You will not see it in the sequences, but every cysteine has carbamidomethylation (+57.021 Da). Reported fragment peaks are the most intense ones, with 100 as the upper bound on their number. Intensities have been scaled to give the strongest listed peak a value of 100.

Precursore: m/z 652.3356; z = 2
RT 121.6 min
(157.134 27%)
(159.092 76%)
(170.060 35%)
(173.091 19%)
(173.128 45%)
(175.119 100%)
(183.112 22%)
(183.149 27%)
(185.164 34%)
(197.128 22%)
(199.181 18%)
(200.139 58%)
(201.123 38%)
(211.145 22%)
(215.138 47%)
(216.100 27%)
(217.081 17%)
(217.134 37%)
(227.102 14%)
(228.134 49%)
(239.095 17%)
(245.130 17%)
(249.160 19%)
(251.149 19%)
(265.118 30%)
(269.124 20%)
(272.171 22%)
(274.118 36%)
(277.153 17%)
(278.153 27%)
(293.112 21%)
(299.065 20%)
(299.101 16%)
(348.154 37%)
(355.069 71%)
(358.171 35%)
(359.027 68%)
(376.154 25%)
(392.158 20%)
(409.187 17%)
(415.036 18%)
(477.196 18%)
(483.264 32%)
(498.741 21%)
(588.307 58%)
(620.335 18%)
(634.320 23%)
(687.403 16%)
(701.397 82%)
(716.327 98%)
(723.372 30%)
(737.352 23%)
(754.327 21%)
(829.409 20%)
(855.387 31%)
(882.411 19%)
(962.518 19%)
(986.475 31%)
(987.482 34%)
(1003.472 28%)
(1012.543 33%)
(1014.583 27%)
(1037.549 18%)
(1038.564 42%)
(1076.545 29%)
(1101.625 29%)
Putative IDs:
* NLDM(+15.99)ILGLENR | 0.90
Modified residues: oxidation on M4; Molecular formula: C54H94N16O19S; Theoretical neutral mass: 1302.6602 Da; Mass error: -2.7 ppm; Explained intensity: 20%; Neutral mass: 1302.657 Da; Residues whose order the peaks leave open: N1-L2, D3-I5, G7-N10
Matched peaks: y1 at 175.12, a2 at 200.14, b2 at 228.13, y5 at 588.31, p-CH4SO++ at 620.34, y6 at 701.40, y9-CH4SO at 1012.54, y9 at 1076.55

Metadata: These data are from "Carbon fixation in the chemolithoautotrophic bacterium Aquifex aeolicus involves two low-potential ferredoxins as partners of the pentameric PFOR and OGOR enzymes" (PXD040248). Taxonomy: Aquifex aeolicus. The sample: strain: VF5; material: cells; medium: SME mineral medium with thiosulfate under H2/CO2; time: late exponential phase; extract: total protein extract (5% SDS), S-Trap digestion. enzyme=trypsin. Peptides were fragmented with HCD and the spectra were recorded on Q Exactive.